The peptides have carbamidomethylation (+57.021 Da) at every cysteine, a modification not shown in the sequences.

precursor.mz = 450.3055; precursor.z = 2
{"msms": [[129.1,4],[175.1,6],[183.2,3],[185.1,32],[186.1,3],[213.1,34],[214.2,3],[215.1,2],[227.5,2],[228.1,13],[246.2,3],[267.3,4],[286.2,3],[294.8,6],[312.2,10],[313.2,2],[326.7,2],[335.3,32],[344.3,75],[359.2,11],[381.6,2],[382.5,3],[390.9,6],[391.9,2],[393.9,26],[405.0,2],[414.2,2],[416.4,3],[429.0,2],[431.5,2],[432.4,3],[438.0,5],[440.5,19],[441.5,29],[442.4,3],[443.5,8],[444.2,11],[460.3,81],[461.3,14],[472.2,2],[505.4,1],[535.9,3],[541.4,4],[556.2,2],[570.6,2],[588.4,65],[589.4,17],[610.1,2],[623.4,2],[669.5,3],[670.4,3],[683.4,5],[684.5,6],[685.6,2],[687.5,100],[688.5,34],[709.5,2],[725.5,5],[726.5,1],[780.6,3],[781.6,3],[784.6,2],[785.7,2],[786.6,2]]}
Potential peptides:
1. LVVKTIAR (99%)
Modified residues: none | Elemental formula: C41H78N12O10 | Theoretical neutral mass: 898.5964 Da | Cleavages seen: 7 of 7 | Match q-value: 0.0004 | From protein: Glutamine synthetase (glnA, P12425) | Measured neutral mass: 898.596 Da | Order not fixed by the main ion series: none
Ions assigned:
175.1	y1
185.1	a2
213.1	b2
228.1	y2-H2O
246.2	y2
294.8	y5++
312.2	b3
335.3	y6-H2O++
344.3	y6++
359.2	y3
393.9	y7++
441.5	parent-H2O++
460.3	y4
461.3	y4 isotope
541.4	b5
588.4	y5
589.4	y5 isotope
669.5	y6-H2O
687.5	y6
688.5	y6 isotope
725.5	b7
726.5	b7 isotope
786.6	y7

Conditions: Organism: Bacillus subtilis subsp. subtilis str. 168. Conditions of this sample: strain: 168 trp+; material: cells (intracellular proteins); extract: Arg-C digest; method: LTQ Orbitrap Elite, CID. Fragmented using CID. Fragment masses are of low resolution, good to about 0.5 m/z.